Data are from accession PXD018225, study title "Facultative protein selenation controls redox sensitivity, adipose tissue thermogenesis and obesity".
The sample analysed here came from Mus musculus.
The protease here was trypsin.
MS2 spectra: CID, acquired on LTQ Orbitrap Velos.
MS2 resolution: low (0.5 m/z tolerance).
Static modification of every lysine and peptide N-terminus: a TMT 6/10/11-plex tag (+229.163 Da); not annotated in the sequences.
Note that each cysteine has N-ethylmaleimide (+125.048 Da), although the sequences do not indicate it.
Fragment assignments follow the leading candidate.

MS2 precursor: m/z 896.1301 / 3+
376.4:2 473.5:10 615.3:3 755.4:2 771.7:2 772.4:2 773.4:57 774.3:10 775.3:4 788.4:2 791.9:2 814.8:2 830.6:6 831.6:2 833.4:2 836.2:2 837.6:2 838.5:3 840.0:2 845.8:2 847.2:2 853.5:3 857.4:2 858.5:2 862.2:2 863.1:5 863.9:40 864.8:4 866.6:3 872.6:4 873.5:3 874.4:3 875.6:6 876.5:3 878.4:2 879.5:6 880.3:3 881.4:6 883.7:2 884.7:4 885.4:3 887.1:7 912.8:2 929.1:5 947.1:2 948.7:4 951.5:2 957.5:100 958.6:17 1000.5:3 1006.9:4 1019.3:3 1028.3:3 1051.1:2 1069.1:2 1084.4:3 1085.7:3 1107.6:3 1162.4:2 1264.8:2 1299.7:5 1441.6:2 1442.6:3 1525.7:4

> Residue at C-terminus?
Residue: lysine (K).

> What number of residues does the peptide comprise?
A total of 20 residues.

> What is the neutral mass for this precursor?
Taking the proton mass 1.00728 off the m/z and then multiplying by 3 gives 2685.368 Da.

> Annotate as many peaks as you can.
957.5 -> y16++, 773.4 -> b4+, 473.5 -> y2+, 774.3 -> b4+ isotope, 830.6 -> y5+, 929.1 -> b15++, 1299.7 -> y10+, 1525.7 -> y12+, 1107.6 -> b18++, 376.4 -> y1+, 831.6 -> y5+ isotope, 755.4 -> b4-H2O+

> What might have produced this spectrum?
CLSDPGPHPEPGEGEPFIPK - 99%

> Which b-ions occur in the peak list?
b4, b15 and b18.